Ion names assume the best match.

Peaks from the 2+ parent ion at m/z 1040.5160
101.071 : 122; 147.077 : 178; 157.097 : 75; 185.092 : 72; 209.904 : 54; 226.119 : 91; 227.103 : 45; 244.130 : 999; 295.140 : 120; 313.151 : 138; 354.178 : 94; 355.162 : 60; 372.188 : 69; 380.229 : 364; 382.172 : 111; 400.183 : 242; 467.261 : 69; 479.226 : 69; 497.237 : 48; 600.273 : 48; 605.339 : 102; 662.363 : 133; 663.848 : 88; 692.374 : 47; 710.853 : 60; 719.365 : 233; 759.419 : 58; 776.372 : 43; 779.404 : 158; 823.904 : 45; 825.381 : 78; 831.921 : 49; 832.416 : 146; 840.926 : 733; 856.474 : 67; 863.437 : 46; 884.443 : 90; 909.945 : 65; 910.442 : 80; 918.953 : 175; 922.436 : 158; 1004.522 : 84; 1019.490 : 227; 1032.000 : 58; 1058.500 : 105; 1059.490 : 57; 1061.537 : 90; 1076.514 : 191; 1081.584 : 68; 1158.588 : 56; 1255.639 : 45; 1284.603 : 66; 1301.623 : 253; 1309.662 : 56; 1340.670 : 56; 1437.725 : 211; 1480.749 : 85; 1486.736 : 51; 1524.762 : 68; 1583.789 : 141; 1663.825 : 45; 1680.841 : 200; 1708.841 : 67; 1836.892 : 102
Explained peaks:
147.077  y1 +Q
244.130  y2 +P
372.188  y3 +Q
600.273  y6 +GGN
825.381  y8 +PQ
922.436  y9 +P
1019.490  y10 +P
1076.514  y11 +G
1301.623  y13 +PQ
1486.736  y15 +GK
1583.789  y16 +P
1680.841  y17 +P
840.926  y17(2+)
884.443  y18(2+) +S
185.092  b2 +SP
313.151  b3 +Q
400.183  b4 +S
497.237  b5 +P
779.404  b8 +PGK
1004.522  b10 +PQ
1061.537  b11 +G
1158.588  b12 +P
1255.639  b13 +P
1480.749  b15 +PQ
1708.841  b18 +GGN
1836.892  b19 +Q
918.953  b19(2+)
226.119  y2-H2O
227.103  y2-NH3
354.178  y3-H2O
355.162  y3-NH3
1059.490  y11-NH3
1284.603  y13-NH3
1663.825  y17-NH3
832.416  y17-NH3(2+)
295.140  b3-H2O
382.172  b4-H2O
479.226  b5-H2O
909.945  b19-H2O(2+)
910.442  b19-NH3(2+)
157.097  a2
1032.000  p-NH3(2+)
380.229  internal-PPGK
605.339  internal-PPGKPQ
101.071  Imm-Q
Peptide: SPQSPPGKPQGPPPQGGNQPQ
Reliability: 99%
Other possibilities: -
Calculated monoisotopic mass: 2079.0134 Da; Precursor mass error: +2.0 ppm; Cleavages seen: 14 of 20; Protein: Basic salivary proline-rich protein 1 (PRB1, P04280); Residues: 272-292; Protein's organism: Homo sapiens; Observed mass: 2079.017 Da; Order not shown by the fragments: S1-P2, G7-K8, P9-Q10, P14-Q15, G16-N18

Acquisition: Sample: Homo sapiens. Sample conditions: material: stimulated saliva; extract: LysC and trypsin digest; method: nano-LC C18 reversed phase, Q Exactive HF, top12 DDA HCD. Fragmentation | HCD.